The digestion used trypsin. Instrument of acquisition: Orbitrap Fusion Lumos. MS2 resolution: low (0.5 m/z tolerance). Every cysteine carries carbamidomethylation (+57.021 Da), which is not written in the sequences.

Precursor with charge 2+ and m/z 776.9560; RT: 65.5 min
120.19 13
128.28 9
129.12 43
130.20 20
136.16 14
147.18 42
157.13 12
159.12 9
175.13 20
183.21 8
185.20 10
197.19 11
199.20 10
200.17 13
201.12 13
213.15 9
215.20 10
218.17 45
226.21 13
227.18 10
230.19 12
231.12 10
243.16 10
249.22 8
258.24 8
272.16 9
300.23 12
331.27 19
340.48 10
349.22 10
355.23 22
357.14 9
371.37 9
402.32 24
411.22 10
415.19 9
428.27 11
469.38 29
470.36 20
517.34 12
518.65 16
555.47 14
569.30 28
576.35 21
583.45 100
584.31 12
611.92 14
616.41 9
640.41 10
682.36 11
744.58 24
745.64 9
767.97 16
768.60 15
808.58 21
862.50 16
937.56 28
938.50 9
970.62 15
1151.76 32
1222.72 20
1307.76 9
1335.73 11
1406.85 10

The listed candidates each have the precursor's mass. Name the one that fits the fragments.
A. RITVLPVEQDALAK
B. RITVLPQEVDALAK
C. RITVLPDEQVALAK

Choose B, RITVLPQEVDALAK. How many b and y ions does each candidate match? 16 for A, 21 for B and 14 for C.

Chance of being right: 0.99
Interpreted peaks: 129.12 a1, 147.18 y1, 200.17 y2-H2O, 201.12 y2-NH3, 218.17 y2, 331.27 y3, 371.37 b3, 402.32 y4, 469.38 b8²⁺, 470.36 b4, 517.34 y5, 555.47 a5, 583.45 b5, 584.31 b5 isotope, 611.92 b11²⁺, 616.41 y6, 767.97 precursor-H2O²⁺, 808.58 b7, 937.56 b8, 938.50 b8 isotope, 970.62 y9, 1151.76 b10, 1222.72 b11, 1335.73 b12, 1406.85 b13